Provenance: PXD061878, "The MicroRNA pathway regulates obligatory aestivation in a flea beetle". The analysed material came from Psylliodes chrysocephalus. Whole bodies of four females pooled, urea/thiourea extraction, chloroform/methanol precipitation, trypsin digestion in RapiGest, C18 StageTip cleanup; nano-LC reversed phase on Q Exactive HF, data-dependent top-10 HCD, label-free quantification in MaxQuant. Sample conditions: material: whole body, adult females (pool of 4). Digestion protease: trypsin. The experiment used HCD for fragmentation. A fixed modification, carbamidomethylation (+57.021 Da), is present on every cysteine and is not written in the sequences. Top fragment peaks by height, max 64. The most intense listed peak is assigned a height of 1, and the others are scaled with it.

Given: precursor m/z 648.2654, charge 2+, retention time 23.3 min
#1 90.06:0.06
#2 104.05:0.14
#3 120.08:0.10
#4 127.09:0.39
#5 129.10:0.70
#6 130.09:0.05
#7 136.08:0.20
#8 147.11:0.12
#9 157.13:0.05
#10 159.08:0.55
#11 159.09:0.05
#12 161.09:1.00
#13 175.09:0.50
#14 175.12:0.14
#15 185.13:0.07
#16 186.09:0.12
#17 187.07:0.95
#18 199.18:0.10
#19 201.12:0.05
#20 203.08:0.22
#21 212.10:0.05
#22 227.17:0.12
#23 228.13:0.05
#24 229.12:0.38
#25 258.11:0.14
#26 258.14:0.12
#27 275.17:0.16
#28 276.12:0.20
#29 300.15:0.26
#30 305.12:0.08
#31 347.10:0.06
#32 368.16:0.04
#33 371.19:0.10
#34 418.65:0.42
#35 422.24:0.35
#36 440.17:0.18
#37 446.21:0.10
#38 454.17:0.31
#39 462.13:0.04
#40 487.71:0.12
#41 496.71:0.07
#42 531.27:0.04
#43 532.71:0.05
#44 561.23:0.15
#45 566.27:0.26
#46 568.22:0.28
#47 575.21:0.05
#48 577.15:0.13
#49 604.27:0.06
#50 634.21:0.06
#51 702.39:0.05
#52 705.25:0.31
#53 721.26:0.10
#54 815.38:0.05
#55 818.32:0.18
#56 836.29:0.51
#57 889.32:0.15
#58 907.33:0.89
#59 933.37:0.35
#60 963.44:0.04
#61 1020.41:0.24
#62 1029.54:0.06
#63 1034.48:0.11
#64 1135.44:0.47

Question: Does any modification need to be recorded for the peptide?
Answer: Yes, the peptide bears deamidation on N10.

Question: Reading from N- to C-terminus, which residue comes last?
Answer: Alanine, i.e. A.

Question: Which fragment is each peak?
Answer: {"90.06": "y1 +A", "161.09": "y2 +A", "276.12": "y3 +N[+0.9840]", "203.08": "b2 +AM", "446.21": "b4 +KD", "561.23": "b5 +D", "721.26": "b6 +C", "836.29": "b7 +D", "418.65": "b7++", "907.33": "b8 +A", "454.17": "b8++", "1020.41": "b9 +L", "1135.44": "b10 +N[+0.9840]", "568.22": "b10++", "258.11": "y3-H2O", "371.19": "y4-H2O", "889.32": "b8-H2O", "175.09": "a2", "157.13": "internal AL-CO", "159.08": "internal DA-CO", "185.13": "internal AL", "187.07": "internal DA", "201.12": "internal LN[+0.9840]-CO", "229.12": "internal LN[+0.9840]", "300.15": "internal DAL", "347.10": "internal CDA", "462.13": "internal DCDA", "104.05": "imm(M)"}

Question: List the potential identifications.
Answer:
1) AMKDDCDALN[+0.9840]AA [firm]